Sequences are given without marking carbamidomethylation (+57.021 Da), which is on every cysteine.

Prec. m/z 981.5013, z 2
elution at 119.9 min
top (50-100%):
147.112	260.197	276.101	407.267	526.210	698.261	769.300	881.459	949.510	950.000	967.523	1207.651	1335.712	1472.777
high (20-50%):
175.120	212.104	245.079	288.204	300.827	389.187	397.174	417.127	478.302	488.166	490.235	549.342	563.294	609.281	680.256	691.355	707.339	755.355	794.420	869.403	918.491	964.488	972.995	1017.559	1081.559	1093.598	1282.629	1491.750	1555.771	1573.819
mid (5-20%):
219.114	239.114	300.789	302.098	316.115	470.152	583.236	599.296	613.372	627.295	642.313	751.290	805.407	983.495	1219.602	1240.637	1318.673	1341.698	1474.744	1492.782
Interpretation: GAM[Oxidation]LTHQNIVSNMAAFLK
P(correct): 99%
Other candidates: none
Chemical formula: C85H140N24O25S2; Precursor mass error: +0.9 ppm; Share of listed intensity explained: 55%; Backbone bonds with an ion: 14 of 17; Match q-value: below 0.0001; Protein: Long-chain-fatty-acid--CoA ligase 5 (Acsl5, O88813); Position in protein: 270-287; Protein's organism: Rattus norvegicus
Fragment ions:
y2: 260.197
y3: 407.267
precursor-64(2+): 949.510
y11: 1207.651
y13: 1472.777
y1: 147.112
b3: 276.101
y12: 1335.712
y8: 881.459
y4: 478.302
b10: 1081.559
b8: 869.403
y5: 549.342
b7: 755.355
b6-64: 563.294
b10-64: 1017.559
b7-64: 691.355
precursor-17(2+): 972.995
b6-18: 609.281
b5: 490.235
b12: 1282.629
b3-64: 212.104
b13(2+): 707.339
b15-64: 1491.750
b4: 389.187
y7: 794.420
y14: 1573.819
a6: 599.296
b6: 627.295
int. AF: 219.114
int. TH: 239.114
y12-17: 1318.673

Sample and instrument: Taxonomy: Rattus norvegicus. Liver homogenized in sodium deoxycholate buffer, reduced/alkylated (TCEP, chloroacetamide), trypsin digested, SDB-RPS StageTip cleanup; nanoLC C18 120 min gradient, Q Exactive HF-X DDA top20 HCD positive mode; MaxQuant LFQ. The sample: strain: Sprague-Dawley; material: liver; treatment: disulfiram; dose: 100 mg/kg body weight; medium: standard diet; time: 12 weeks. The proteins were cleaved with trypsin. The data were collected using HCD fragmentation.